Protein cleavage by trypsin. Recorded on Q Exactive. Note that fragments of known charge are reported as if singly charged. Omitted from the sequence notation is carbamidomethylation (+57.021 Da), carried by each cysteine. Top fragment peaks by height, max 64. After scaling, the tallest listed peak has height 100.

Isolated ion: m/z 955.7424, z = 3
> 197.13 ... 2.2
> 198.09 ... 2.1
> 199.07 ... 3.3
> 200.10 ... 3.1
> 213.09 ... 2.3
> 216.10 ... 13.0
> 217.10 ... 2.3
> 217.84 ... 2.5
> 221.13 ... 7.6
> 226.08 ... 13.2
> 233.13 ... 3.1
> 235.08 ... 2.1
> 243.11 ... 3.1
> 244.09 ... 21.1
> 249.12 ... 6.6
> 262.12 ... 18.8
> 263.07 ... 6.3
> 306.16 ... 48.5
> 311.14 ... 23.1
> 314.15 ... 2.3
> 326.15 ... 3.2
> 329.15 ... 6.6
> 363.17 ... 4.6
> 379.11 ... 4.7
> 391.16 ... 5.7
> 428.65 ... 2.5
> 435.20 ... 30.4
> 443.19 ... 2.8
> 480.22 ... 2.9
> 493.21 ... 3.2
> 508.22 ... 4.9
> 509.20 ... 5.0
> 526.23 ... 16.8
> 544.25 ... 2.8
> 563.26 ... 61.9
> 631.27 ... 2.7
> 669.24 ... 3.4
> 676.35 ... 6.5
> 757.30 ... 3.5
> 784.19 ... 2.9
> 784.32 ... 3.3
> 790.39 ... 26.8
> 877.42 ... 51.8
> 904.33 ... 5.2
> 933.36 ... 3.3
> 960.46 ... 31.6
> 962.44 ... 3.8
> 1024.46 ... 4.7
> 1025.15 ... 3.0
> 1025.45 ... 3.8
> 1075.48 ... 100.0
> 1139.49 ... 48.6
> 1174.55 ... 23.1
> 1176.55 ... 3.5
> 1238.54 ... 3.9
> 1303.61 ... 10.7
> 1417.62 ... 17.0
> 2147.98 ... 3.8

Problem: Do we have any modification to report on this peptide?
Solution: Yes, this peptide has oxidation on M8 and oxidation on M17.

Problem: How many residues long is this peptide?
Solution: A total of 24 residues.

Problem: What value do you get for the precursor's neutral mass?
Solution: 2864.205 Da, where the mass equals 3 times (m/z − 1.00728).

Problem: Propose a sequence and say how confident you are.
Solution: EAQNTCAM[+15.9949]LTTFNEVDM[+15.9949]SNIQEMR 99%

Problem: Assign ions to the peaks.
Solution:
internal NT-18 198.09
internal AQ 200.10
internal NT 216.10
internal TF-28 221.13
internal NE-18 226.08
internal M[+15.9949]S 235.08
internal QN 243.11
internal NE 244.09
internal TF 249.12
internal FN 262.12
internal DM[+15.9949] 263.07
y2 306.16
b3-18 311.14
internal AQN 314.15
b3 329.15
internal TFN 363.17
internal CAM[+15.9949] 379.11
internal FNE 391.16
y3 435.20
b4 443.19
b5-18 526.23
b5 544.25
y4 563.26
y5 676.35
b7-18 757.30
y6 790.39
y7 877.42
b8-18 904.33
y8-64 960.46
y8 1024.46
y9-64 1075.48
y9 1139.49
y10 1238.54
y11-64 1303.61

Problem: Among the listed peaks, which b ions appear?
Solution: b3, b4 and b5.

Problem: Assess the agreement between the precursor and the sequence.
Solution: The error is -1.1 ppm relative to the theoretical m/z of 955.7434.